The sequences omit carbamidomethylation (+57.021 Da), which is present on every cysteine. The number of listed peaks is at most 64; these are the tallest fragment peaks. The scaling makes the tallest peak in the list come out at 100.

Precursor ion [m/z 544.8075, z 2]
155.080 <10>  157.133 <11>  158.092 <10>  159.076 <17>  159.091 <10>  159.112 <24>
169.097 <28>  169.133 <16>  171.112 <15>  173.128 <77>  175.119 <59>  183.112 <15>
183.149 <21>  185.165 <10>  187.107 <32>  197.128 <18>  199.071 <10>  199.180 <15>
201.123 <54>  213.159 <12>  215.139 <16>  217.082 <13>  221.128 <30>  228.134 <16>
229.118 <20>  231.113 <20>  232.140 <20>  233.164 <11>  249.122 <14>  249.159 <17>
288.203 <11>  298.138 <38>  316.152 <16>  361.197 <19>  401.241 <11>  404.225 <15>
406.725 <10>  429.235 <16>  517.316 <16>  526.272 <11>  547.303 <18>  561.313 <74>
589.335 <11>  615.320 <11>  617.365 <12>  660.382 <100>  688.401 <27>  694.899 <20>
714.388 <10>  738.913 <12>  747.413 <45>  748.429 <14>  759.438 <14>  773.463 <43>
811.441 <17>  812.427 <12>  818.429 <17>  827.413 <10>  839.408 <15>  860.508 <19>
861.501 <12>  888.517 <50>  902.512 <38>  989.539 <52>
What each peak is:
y1-17	158.092
W immonium	159.091
a2	159.112
b2-18	169.097
y1	175.119
b2	187.107
b3-18	298.138
b3	316.152
y2	361.197
a4	401.241
b4	429.235
y4	561.313
y5	660.382
y6	773.463
y7	902.512
y8	989.539
Putative peptide: VSEIVSIWR (very high)
Modifications: none
Elemental formula: C50H81N13O14
Explained intensity: 39%
Cleavages seen: 7 of 8
Observed mass: 1087.600 Da

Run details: Species of origin: Nicotiana benthamiana. Digestion protease: trypsin. Spectra from Q Exactive, fragmentation method HCD.